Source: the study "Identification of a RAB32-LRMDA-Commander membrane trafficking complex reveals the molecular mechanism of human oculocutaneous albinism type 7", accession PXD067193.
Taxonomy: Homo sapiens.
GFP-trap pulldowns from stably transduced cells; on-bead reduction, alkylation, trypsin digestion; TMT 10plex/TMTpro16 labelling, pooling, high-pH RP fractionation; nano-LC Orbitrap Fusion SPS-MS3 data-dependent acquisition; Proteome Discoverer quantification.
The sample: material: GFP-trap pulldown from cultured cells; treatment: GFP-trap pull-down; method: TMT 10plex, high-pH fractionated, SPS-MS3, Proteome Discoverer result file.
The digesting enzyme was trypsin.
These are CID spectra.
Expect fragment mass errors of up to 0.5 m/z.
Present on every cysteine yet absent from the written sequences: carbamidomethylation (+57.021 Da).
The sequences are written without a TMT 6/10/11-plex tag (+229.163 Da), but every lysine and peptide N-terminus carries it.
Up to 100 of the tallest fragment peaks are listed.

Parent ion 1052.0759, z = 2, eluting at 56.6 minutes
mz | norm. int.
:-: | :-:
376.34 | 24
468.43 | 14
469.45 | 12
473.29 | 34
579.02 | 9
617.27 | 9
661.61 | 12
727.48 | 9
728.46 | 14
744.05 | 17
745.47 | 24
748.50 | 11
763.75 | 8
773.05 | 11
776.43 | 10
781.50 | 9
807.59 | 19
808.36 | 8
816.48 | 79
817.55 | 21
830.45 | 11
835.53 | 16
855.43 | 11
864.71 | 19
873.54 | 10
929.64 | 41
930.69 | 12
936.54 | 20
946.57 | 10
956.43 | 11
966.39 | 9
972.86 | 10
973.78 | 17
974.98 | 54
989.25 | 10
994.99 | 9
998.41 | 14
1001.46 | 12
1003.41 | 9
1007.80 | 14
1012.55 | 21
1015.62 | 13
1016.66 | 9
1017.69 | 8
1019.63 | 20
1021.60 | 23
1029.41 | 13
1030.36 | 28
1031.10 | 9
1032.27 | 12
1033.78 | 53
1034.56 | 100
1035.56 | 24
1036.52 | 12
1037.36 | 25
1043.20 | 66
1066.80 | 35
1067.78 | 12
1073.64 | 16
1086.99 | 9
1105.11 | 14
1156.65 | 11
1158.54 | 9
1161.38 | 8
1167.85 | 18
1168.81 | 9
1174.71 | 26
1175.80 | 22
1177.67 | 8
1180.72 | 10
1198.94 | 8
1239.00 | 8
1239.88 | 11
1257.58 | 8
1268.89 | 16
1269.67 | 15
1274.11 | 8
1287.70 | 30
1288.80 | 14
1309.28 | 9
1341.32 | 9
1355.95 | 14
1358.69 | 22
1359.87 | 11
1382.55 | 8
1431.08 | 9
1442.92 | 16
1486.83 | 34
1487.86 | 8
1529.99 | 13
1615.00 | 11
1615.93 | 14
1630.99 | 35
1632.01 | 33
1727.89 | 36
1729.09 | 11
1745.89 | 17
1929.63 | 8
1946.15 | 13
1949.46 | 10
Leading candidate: QDTSSSTTHLAQQLK [99%]
Mods: only the fixed ones; Precursor mass error: -0.0 ppm; Matched intensity: 49%; Species: Homo sapiens; Neutral mass: 2102.137 Da; Residues whose order the peaks leave open: Q13-L14
Annotated peaks: 376.34 is y1, 745.47 is y4, 816.48 is y5, 929.64 is y6, 1066.80 is y7, 1167.85 is y8, 1268.89 is y9, 1355.95 is y10, 1442.92 is y11, 1529.99 is y12, 1630.99 is y13, 1745.89 is y14, 873.54 is y14 2+, 473.29 is b2, 748.50 is b5, 835.53 is b6, 936.54 is b7, 1174.71 is b9, 1287.70 is b10, 1358.69 is b11, 1486.83 is b12, 744.05 is b12 2+, 1727.89 is b14, 727.48 is y4-H2O, 728.46 is y4-NH3, 1019.63 is b8-H2O, 1156.65 is b9-H2O, 1043.20 is precursor-H2O 2+, 817.55 is y5 iso1, 930.69 is y6 iso1, 1067.78 is y7 iso1, 1168.81 is y8 iso1, 1175.80 is b9 iso1, 1288.80 is b10 iso1, 1359.87 is b11 iso1, 1487.86 is b12 iso1, 1632.01 is y13 iso1, 1729.09 is b14 iso1